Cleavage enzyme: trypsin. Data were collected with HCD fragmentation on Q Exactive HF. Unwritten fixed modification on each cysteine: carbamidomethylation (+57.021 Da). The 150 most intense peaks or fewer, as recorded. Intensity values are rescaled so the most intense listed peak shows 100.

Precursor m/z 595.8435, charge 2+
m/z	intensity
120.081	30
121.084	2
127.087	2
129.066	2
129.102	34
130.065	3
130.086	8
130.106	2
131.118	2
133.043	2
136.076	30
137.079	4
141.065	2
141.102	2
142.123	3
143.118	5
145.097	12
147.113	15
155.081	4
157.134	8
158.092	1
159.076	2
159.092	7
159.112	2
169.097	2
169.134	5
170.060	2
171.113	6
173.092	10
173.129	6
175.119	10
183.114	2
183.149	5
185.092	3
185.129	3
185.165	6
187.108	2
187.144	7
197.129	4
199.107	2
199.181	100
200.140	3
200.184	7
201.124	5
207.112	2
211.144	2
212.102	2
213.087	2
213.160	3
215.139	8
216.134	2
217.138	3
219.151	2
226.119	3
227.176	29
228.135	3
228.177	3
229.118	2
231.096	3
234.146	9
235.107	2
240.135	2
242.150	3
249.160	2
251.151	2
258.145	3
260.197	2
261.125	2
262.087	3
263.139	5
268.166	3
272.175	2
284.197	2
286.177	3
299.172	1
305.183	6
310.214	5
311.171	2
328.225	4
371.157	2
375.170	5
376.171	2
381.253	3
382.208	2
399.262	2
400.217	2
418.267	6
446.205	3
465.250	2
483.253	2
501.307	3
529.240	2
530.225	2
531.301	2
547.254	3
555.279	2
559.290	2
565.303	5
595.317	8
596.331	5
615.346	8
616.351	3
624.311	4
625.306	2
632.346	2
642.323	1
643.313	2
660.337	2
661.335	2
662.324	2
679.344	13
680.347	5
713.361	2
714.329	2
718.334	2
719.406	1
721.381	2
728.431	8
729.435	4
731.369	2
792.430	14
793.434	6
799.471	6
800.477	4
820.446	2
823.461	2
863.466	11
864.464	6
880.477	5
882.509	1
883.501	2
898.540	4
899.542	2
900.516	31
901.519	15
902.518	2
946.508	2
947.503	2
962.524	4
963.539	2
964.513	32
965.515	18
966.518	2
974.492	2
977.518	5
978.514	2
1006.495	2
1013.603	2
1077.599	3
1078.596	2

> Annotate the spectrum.
147.113 y_1 +K, 234.146 y_2 +S, 305.183 y_3 +A, 418.267 y_4 +L, 565.303 y_5 +M[Oxidation], 679.344 y_6 +N, 792.430 y_7 +L, 863.466 y_8 +A, 964.513 y_9 +T, 1077.599 y_10 +I, 227.176 b_2 +II, 328.225 b_3 +T, 399.262 b_4 +A, 129.102 y_1-18, 130.086 y_1-17, 216.134 y_2-18, 501.307 y_5-64, 615.346 y_6-64, 661.335 y_6-18, 662.324 y_6-17, 728.431 y_7-64, 799.471 y_8-64, 900.516 y_9-64, 946.508 y_9-18, 1013.603 y_10-64, 310.214 b_3-18, 381.253 b_4-18, 199.181 a_2, 141.065 int. AS-18, 145.097 int. TA-28, 155.081 int. TA-18, 157.134 int. AL-28, 159.076 int. AS, 173.092 int. TA, 185.129 int. AL, 187.144 int. IT-28, 197.129 int. IT-18, 200.140 int. LN-28, 215.139 int. IT, 228.135 int. LN, 261.125 int. M[Oxidation]L, 262.087 int. NM[Oxidation], 268.166 int. ITA-18, 286.177 int. ITA, 299.172 int. ALN, 375.170 int. LNM[Oxidation], 400.217 int. TALN, 446.205 int. ALNM[Oxidation], 130.106 y_1-18 M+1, 200.184 a_2 M+1, 228.177 b_2 M+1, 376.171 int. LNM[Oxidation] M+1, 616.351 y_6-64 M+1, 680.347 y_6 M+1, 729.435 y_7-64 M+1, 793.434 y_7 M+1, 800.477 y_8-64 M+1, 864.464 y_8 M+1, 901.519 y_9-64 M+1, 902.518 y_9-64 M+2, 947.503 y_9-18 M+1, 965.515 y_9 M+1, 966.518 y_9 M+2, 1078.596 y_10 M+1

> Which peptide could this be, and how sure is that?
IITALNM[Oxidation]LASK (99%)

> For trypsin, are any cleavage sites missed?
No, none.

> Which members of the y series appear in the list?
y1, y2, y3, y4, y5, y6, y7, y8, y9 and y10.

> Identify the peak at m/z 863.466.
That peak, m/z 863.466, is y_8: the last 8 residues (ALNMLASK), charge 1+.